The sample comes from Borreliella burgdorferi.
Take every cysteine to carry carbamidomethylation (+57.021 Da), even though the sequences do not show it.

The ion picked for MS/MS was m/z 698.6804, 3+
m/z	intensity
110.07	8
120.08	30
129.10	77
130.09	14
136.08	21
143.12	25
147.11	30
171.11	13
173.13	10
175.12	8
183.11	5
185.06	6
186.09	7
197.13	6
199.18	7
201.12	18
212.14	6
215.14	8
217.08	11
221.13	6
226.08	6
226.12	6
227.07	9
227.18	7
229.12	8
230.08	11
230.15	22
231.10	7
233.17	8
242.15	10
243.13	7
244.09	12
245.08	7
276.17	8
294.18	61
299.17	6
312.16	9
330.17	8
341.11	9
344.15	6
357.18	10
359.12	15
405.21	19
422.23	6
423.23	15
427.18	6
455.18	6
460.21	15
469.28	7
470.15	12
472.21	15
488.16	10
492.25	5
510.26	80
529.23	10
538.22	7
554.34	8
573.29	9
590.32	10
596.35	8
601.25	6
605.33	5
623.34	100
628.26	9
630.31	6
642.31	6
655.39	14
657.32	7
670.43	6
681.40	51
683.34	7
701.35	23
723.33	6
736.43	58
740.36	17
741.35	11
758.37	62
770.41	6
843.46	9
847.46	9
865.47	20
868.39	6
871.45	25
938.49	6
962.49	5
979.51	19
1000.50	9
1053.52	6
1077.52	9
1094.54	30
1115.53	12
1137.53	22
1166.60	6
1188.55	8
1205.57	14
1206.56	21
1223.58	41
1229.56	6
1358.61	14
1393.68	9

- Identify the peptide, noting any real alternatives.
  TKN(+0.98)DLQGIEDNEILSEFK
How sure: 99%
Other candidates: none found

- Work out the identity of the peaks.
  imm(F) = 120.08, y1-18 = 129.10, y1-17 = 130.09, internal GI-28 = 143.12, y1 = 147.11, internal GI = 171.11, internal LS-28 = 173.13, internal LS-18 = 183.11, internal QG = 186.09, internal IL-28 = 199.18, internal LS = 201.12, b2-18 = 212.14, internal IE-28 = 215.14, internal SE = 217.08, internal NE-18 = 226.08, internal ED-18 = 227.07, internal IL = 227.18, internal DL = 229.12, internal DN = 230.08, b2 = 230.15, internal LQ = 242.15, internal IE = 243.13, internal NE = 244.09, internal ED = 245.08, y2-18 = 276.17, y2 = 294.18, internal LQG = 299.17, internal LSE-18 = 312.16, internal LSE = 330.17, internal EDN-18 = 341.11, internal N(+0.98)DL = 344.15, internal DLQ = 357.18, internal EDN = 359.12, y3-18 = 405.21, y3 = 423.23, b4 = 460.21, internal N(+0.98)DLQ = 472.21, internal EDNE = 488.16, y4-18 = 492.25, y4 = 510.26, b5 = 573.29, y5-18 = 605.33, y5 = 623.34, b6-18 = 683.34, b6 = 701.35, y6 = 736.43, b7-18 = 740.36, b7-17 = 741.35, b7 = 758.37, a8 = 843.46, y7-18 = 847.46, y7 = 865.47, b8 = 871.45, y8-17 = 962.49, y8 = 979.51, b9 = 1000.50, y9-17 = 1077.52, y9 = 1094.54, b10 = 1115.53, y10-18 = 1205.57, y10-17 = 1206.56, y10 = 1223.58, b11 = 1229.56, b12 = 1358.61, y12 = 1393.68

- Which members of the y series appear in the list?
  y1, y2, y3, y4, y5, y6, y7, y8, y9, y10 and y12.

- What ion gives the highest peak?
  The peak at m/z 623.34 comes from y5, that is, the last 5 residues (LSEFK), charge 1+.

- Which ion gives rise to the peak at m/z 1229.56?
  m/z 1229.56 is identified as b11, representing the first 11 residues (TKNDLQGIEDN), charge 1+.

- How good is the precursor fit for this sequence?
  The m/z calculates to 698.6794, so the error is +1.4 ppm.